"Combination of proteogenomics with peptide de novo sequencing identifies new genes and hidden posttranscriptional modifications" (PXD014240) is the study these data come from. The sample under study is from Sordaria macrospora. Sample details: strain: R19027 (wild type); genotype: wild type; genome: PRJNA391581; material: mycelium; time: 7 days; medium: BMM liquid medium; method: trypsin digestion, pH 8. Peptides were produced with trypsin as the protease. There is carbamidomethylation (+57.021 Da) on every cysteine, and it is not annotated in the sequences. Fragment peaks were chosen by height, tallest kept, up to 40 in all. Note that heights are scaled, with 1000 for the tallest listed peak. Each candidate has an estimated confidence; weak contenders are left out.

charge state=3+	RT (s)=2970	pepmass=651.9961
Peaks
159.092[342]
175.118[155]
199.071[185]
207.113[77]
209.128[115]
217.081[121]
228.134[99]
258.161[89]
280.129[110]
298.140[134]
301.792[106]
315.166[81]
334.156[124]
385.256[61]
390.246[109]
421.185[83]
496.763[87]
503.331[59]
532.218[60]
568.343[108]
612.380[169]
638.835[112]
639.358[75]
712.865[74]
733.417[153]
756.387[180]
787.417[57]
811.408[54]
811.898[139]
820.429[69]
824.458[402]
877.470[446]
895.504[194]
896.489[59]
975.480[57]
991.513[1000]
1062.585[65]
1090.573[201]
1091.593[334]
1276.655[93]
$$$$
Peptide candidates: {"ESVQSFWVNGSTEISKR": "99%"}
Modified residues: none | Precursor error: +3.7 ppm | Intensity explained: 57% | Backbone bonds with an ion: 9 of 16 | Protein: Uncharacterized protein (SMACR_05066, A0A8S8ZZA4) | Taxon: Sordaria macrospora
Annotated peaks: 159.09 [imm W], 175.12 [y1+], 199.07 [b2-H2O+], 217.08 [b2+], 228.13 [int. VQ], 298.14 [b3-H2O+], 315.17 [int. SVQ], 334.16 [int. FW], 390.25 [y3+], 421.19 [int. SFW], 503.33 [y4+], 638.84 [y11++], 733.42 [y6+], 811.41 [y14-NH3++], 877.47 [y8+], 991.51 [y9+], 1090.57 [y10+], 1276.66 [y11+]